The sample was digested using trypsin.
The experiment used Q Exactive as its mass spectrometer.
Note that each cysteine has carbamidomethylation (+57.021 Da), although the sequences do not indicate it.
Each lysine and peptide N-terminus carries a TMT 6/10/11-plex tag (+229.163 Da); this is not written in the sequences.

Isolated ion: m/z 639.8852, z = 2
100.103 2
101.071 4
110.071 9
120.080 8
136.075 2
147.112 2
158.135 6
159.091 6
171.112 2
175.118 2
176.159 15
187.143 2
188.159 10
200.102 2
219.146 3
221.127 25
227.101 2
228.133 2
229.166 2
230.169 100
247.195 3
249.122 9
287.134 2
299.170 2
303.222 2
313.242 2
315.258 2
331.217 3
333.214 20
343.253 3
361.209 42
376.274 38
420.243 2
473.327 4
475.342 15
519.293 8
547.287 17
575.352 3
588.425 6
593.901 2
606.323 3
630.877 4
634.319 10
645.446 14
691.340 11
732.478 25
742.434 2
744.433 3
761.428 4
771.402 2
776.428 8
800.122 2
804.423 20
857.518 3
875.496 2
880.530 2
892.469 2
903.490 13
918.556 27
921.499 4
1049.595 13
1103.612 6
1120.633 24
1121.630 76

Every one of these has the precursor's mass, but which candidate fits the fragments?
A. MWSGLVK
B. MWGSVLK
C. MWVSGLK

A fits best. How many b and y ions does each candidate match? 12 for A, 8 for B and 6 for C.

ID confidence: 99%
Marked peaks: 159.091 is imm. W, 171.112 is internal GL, 230.169 is tag ion, 333.214 is a(1), 361.209 is b(1), 376.274 is y(1), 475.342 is y(2), 519.293 is a(2), 547.287 is b(2), 588.425 is y(3), 606.323 is a(3), 630.877 is precursor-H2O++, 634.319 is b(3), 645.446 is y(4), 691.340 is b(4), 732.478 is y(5), 776.428 is a(5), 804.423 is b(5), 875.496 is a(6), 903.490 is b(6), 918.556 is y(6)